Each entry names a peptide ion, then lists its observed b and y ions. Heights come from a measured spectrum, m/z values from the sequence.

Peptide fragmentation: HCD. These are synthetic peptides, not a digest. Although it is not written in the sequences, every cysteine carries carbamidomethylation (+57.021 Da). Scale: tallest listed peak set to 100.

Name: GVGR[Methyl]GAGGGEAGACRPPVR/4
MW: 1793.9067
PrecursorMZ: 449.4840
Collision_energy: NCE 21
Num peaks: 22
157.10 4 b2
328.51 3 y9^3
342.18 1 b9^2
392.72 4 y6^2
406.70 7 b10^2
409.54 2 y12^3
428.23 3 y7^2
428.55 2 y13^3
442.22 3 b11^2
456.75 21 y8^2
492.26 26 y9^2
512.29 3 b6
540.94 4 b18^3
546.95 100 y17^3
556.79 5 y10^2
569.32 3 b7
585.30 6 y11^2
613.81 3 y12^2
626.34 2 b8
642.32 8 y13^2
683.36 3 b9
812.40 2 b10

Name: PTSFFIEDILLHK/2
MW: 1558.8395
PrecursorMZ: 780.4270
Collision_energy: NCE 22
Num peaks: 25
147.11 21 y1
199.11 27 b2
284.17 42 y2
286.14 9 b3
397.26 30 y3
433.21 35 b4
510.34 22 y4
580.28 44 b5
623.42 26 y5
681.38 100 y11^2
693.36 47 b6
707.37 51 b12^2
731.90 54 y12^2
738.45 21 y6
822.40 23 b7
867.49 73 y7
937.43 27 b8
980.58 90 y8
1050.51 25 b9
1127.65 70 y9
1163.60 22 b10
1274.71 33 y10
1276.68 27 b11
1361.75 44 y11
1413.74 23 b12

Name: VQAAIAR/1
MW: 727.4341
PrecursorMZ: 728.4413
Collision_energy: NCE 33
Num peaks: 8
175.12 85 y1
228.13 52 b2
246.16 17 y2
299.17 65 b3
370.21 100 b4
430.28 10 y4
483.29 32 b5
501.31 8 y5

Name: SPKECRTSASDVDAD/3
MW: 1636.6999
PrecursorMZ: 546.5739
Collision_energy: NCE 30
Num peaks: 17
134.04 24 y1
157.10 3 b3^2
185.09 3 b2
205.08 16 y2
313.19 1 b3
320.11 2 y3
442.23 2 b4
473.72 1 b8^2
509.24 4 b9^2
518.73 2 y10^2
552.76 4 b10^2
610.27 61 b11^2
659.81 27 b12^2
717.32 100 b13^2
752.84 17 b14^2
1017.48 1 b9
1219.54 2 b11

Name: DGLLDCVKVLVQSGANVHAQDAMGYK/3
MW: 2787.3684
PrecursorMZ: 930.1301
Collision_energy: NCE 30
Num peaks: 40
147.11 38 y1
286.14 94 b3
310.18 19 y2
367.20 38 y3
399.22 19 b4
498.24 19 y4
510.73 38 y9^2
514.25 19 b5
560.27 6 y10^2
569.28 38 y5
681.32 12 y13^2
684.30 12 y6
724.83 25 y14^2
773.35 25 b7
788.86 6 y15^2
812.36 25 y7
835.43 31 b16^2
838.40 25 y16^2
883.40 69 y8
884.97 12 b17^2
894.94 25 y17^2
901.44 12 b8
944.47 31 y18^2
953.50 19 b18^2
989.01 12 b19^2
1000.51 56 b9
1008.52 50 y19^2
1020.46 100 y9
1058.05 19 y20^2
1110.56 19 b21^2
1113.60 31 b10
1119.53 19 y10
1138.07 25 y21^2
1195.58 31 y22^2
1211.60 6 b23^2
1212.67 25 b11
1233.57 19 y11
1240.11 12 b24^2
1361.63 12 y13
1448.66 19 y14

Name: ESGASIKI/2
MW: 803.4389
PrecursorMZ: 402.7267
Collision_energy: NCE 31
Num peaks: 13
132.10 20 y1
217.08 4 b2
230.66 2 y4^2
260.20 100 y2
266.18 2 y5^2
274.10 2 b3
338.21 1 y7^2
373.28 14 y3
460.31 50 y4
531.35 12 y5
588.37 26 y6
673.35 1 b7
675.40 10 y7

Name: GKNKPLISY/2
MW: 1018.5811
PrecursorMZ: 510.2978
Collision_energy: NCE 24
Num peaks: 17
182.08 38 y1
186.12 36 b2
269.11 100 y2
300.17 5 b3
376.24 27 b7^2
382.20 7 y3
419.76 62 b8^2
428.26 20 b4
481.79 6 y8^2
495.28 1 y4
525.31 1 b5
592.33 27 y5
638.40 14 b6
720.43 10 y6
751.48 89 b7
834.47 57 y7
838.51 10 b8

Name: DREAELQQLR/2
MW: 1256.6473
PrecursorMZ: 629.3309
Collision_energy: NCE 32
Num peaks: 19
175.12 17 y1
272.14 5 b2
288.20 3 y2
401.18 3 b3
416.26 3 y3
421.70 2 b7^2
472.22 2 b4
485.73 2 b8^2
544.32 5 y4
571.82 100 y9^2
601.26 11 b5
657.40 12 y5
714.34 5 b6
786.45 5 y6
842.40 6 b7
857.48 8 y7
970.46 5 b8
986.53 9 y8
1083.54 3 b9

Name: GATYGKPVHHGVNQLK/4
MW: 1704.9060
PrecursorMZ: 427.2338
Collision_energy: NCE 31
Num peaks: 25
129.07 24 b2
147.11 28 y1
230.11 6 b3
260.20 9 y2
376.88 13 y10^3
388.26 2 y3
398.23 52 y7^2
438.59 11 y12^3
466.76 24 y8^2
492.94 42 y13^3
502.30 18 y4
516.29 9 y9^2
526.62 31 y14^3
550.30 3 y15^3
564.82 100 y10^2
601.37 4 y5
628.86 6 y11^2
657.38 66 y12^2
658.39 51 y6
659.84 11 b13^2
738.91 12 y13^2
795.45 19 y7
932.51 5 y8
1031.57 2 y9
1128.63 3 y10

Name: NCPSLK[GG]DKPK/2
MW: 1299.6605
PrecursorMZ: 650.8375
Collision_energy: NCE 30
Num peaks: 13
147.11 3 y1
244.17 12 y2
275.08 38 b2
372.13 3 b3
372.26 8 y3
487.29 6 y4
513.80 58 y8^2
593.82 18 y9^2
729.43 6 y5
842.51 4 y6
929.54 5 y7
1026.59 100 y8
1057.51 5 b8

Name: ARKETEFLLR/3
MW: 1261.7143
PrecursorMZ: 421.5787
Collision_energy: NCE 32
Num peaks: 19
175.12 42 y1
201.15 3 y3^2
228.15 10 b2
243.15 6 b4^2
274.68 3 y4^2
288.20 50 y2
293.67 7 b5^2
356.24 15 b3
358.19 8 b6^2
401.29 74 y3
431.72 5 b7^2
485.28 16 b4
544.81 1 b9^2
548.36 100 y4
586.33 7 b5
677.40 23 y5
715.37 21 b6
778.45 7 y6
862.44 4 b7

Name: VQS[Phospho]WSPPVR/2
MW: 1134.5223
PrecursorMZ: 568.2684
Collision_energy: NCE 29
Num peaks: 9
175.12 14 y1
228.13 44 b2
234.65 4 y4^2
371.24 10 y3
395.13 10 b3
468.29 100 y4
555.32 58 y5
741.40 37 y6
908.40 48 y7

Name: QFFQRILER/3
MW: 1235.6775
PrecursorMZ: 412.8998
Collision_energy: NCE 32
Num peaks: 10
175.12 23 y1
276.13 3 b2
304.16 8 y2
343.72 19 y5^2
407.75 53 y6^2
417.25 20 y3
481.28 100 y7^2
530.33 16 y4
531.79 3 b8^2
554.82 25 y8^2

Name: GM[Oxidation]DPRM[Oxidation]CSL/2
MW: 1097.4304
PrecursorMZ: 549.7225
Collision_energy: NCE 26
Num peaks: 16
132.10 7 y1
205.06 39 b2
219.13 17 y2
320.09 32 b3
379.16 5 y3
390.18 9 y6^2
440.66 14 b7^2
447.69 6 y7^2
484.18 40 b8^2
521.21 9 y8^2
526.20 6 y4
720.28 12 b6
779.35 100 y6
880.31 15 b7
894.38 56 y7
967.34 10 b8